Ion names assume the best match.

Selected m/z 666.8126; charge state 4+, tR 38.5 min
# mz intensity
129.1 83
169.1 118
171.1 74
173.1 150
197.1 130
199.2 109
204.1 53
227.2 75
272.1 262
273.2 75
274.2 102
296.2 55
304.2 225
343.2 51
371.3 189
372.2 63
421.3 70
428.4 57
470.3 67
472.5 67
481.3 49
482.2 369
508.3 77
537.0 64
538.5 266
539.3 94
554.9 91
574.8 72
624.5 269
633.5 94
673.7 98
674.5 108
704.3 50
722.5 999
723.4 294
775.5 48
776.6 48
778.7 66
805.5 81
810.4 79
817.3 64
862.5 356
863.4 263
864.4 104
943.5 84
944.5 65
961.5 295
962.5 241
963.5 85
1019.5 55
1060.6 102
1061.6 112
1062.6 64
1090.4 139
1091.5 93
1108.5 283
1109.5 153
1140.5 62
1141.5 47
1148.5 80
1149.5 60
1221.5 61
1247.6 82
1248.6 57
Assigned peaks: 199.2 = b2-18, 304.2 = y2, 470.3 = b4-18, 482.2 = y12^3+, 554.9 = b10^2+, 574.8 = y9^2+, 624.5 = y10^2+, 673.7 = y11^2+, 722.5 = y12^2+, 775.5 = y6, 817.3 = b7-18, 961.5 = b9-18, 1019.5 = y8, 1090.4 = b10-18, 1091.5 = b10-18 13C, 1108.5 = b10, 1109.5 = b10 13C, 1148.5 = y9, 1149.5 = y9 13C, 1221.5 = b11, 1247.6 = y10, 1248.6 = y10 13C
Best candidate: ESDRYPSGSEIPVVEDEEKVDER (prob. 0.90)
Chemical formula: C111H174N30O46
Explained intensity: 45%
Bond coverage: 8 of 22
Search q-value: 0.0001
Measured neutral mass: 2663.221 Da

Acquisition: In terms of species, the sample is from Mus musculus. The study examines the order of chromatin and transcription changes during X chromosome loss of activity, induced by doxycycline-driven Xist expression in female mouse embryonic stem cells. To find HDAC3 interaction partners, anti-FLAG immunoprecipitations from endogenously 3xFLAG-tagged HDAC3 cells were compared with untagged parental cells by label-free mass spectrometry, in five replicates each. Digestion: trypsin. The mass spectrometer used was Orbitrap Fusion, with HCD as the fragmentation method. Low-resolution MS/MS; allow 0.5 m/z on fragment masses.